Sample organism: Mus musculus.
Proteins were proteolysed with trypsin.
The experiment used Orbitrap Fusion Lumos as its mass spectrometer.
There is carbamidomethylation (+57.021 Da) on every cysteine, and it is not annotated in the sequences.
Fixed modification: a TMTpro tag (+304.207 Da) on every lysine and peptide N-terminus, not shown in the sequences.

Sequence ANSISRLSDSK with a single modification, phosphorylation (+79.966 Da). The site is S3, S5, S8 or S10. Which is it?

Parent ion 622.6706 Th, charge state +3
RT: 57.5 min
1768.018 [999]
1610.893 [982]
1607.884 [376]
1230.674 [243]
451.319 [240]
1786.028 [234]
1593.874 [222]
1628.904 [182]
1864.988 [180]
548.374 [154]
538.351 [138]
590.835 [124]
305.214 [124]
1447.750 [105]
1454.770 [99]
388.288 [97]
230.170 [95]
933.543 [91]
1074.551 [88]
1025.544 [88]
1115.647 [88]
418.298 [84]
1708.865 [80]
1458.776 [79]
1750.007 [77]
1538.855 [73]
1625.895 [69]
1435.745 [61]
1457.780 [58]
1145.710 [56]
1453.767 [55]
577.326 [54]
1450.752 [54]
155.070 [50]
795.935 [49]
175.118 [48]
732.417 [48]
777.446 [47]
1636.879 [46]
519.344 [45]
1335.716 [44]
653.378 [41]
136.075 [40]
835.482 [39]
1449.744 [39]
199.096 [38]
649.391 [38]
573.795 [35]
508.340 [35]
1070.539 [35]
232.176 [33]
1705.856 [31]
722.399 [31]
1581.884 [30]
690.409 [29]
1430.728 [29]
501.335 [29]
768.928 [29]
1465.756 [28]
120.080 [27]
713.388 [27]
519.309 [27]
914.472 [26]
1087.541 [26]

S8 is the site: ANSISRLS[Phospho]DSK. The signal assigned to y2 at 538.351 and y3 at 653.378 is compatible with S8 and not with S10. Evidence: b5 at 777.446 and b6 at 933.543. Fits S8. Does not fit S5. The modification must be on S8, not on S3, to fit b3 at 577.326, b5 at 777.446 and b6 at 933.543.

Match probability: 99%
Peaks accounted for:
| m/z | ion |
|---|---|
| 451.319 | y1 |
| 538.351 | y2 |
| 653.378 | y3 |
| 577.326 | b3 |
| 690.409 | b4 |
| 777.446 | b5 |
| 933.543 | b6 |
| 722.399 | y4-H3PO4 |
| 835.482 | y5-H3PO4 |
| 1115.647 | b8-H3PO4 |
| 1230.674 | b9-H3PO4 |
| 305.214 | intact tag |